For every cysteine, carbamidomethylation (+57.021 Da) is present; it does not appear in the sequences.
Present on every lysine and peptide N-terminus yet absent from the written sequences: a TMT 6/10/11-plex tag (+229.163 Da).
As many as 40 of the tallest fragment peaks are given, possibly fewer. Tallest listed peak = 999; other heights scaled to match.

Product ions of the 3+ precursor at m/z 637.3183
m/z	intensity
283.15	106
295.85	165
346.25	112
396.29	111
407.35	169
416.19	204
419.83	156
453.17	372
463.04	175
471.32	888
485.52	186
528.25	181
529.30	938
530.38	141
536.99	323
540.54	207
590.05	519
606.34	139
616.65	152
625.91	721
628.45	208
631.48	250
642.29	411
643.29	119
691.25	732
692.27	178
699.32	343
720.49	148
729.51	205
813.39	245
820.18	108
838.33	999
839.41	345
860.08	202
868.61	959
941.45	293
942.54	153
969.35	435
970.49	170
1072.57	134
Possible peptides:
- DAILGNQMFTHYDR (99%)
Mods: only the fixed ones | Formula: C81[13C]4H129N22[15N]O25S | Calculated monoisotopic mass: 1908.9355 Da | Bonds covered: 11 of 13 | Protein match: Clathrin heavy chain 1 (CLTC, Q00610) | Protein positions: 597-610 | Species: Homo sapiens | Termini: one end was not made by the enzyme | Order taken from the database: D1-A2, Y12-D13
Marked peaks: 295.85 -> y4²⁺, 346.25 -> y5²⁺, 416.19 -> b2, 419.83 -> y6²⁺, 453.17 -> y3, 471.32 -> b7²⁺, 485.52 -> y7²⁺, 529.30 -> b3, 530.38 -> b3 isotope, 536.99 -> b8²⁺, 590.05 -> y4, 606.34 -> y9²⁺, 631.48 -> precursor-H2O³⁺, 642.29 -> b4, 643.29 -> b4 isotope, 691.25 -> y5, 692.27 -> y5 isotope, 699.32 -> b5, 720.49 -> b11-H2O²⁺, 729.51 -> b11²⁺, 813.39 -> b6, 838.33 -> y6, 839.41 -> y6 isotope, 868.61 -> b13²⁺, 941.45 -> b7, 942.54 -> b7 isotope, 969.35 -> y7, 970.49 -> y7 isotope, 1072.57 -> b8

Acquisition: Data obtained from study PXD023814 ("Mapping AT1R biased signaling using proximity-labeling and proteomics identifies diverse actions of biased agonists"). Sample organism: Homo sapiens. Conditions of this sample: material: cells (streptavidin-enriched proximity-labeled proteins); genotype: doxycycline-inducible AT1R-APEX overexpression; extract: biotin-streptavidin enrichment; method: TMT multiplexed labeling, Orbitrap. Protein cleavage by trypsin. The fragmentation method was CID. Low-resolution MS/MS; allow 0.5 m/z on fragment masses.